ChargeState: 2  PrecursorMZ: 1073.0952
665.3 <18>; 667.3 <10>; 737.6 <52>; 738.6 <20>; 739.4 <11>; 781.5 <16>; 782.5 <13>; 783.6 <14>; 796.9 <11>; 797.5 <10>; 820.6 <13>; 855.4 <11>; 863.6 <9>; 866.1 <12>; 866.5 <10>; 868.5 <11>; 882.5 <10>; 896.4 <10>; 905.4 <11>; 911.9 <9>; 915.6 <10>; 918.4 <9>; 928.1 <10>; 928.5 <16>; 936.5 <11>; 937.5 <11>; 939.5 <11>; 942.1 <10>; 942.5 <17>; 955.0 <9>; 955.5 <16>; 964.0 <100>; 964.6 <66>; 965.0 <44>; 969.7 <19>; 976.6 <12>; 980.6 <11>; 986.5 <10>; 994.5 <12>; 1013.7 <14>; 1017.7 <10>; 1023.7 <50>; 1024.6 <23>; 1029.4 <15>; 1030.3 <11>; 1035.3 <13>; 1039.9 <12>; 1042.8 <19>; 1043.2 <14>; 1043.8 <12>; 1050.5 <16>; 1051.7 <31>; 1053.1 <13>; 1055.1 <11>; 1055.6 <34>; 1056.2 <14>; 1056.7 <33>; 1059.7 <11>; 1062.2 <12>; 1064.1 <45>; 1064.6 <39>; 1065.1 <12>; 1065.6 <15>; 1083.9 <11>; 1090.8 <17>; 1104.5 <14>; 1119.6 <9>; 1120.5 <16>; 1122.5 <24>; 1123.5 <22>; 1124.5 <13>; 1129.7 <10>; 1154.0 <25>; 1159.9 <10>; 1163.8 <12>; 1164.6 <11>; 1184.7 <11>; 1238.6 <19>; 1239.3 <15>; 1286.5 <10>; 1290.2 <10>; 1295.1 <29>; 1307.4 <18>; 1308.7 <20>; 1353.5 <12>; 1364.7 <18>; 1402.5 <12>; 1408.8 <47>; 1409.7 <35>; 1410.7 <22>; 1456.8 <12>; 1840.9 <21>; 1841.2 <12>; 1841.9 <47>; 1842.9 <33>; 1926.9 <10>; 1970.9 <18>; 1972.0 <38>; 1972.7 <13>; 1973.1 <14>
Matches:
  (+304.21)-K(+304.21)TGQPMINLYTDR (99%)
PTMs: an iTRAQ 8-plex tag on the N-terminus and an iTRAQ 8-plex tag on K1
Calculated monoisotopic mass: 2144.1873 Da
Observed mass: 2144.176 Da
Ions assigned: y5+ (667.3); b1+ (737.6); b1+ iso1 (738.6); y6+ (781.5); b2-H2O+ (820.6); b4+ (1023.7); b4+ iso1 (1024.6); prec-H2O++ (1064.1); y9+ (1122.5); y9+ iso1 (1123.5); b7+ (1364.7); y12+ (1408.8); y12+ iso1 (1409.7)

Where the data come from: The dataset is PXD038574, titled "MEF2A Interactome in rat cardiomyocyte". The sample is from Rattus norvegicus. Experimental condition: strain: Sprague Dawley; material: primary neonatal cardiomyocytes; treatment: anti-Flag immunoprecipitation; medium: DMEM/F12 with 10% fetal bovine serum; mixed conditions: 3 Flag-MEF2A transfected and 3 non-transfected control IPs. Proteins were digested with trypsin. Run on Orbitrap Fusion, fragmented with CID. Expect fragment mass errors of up to 0.5 m/z.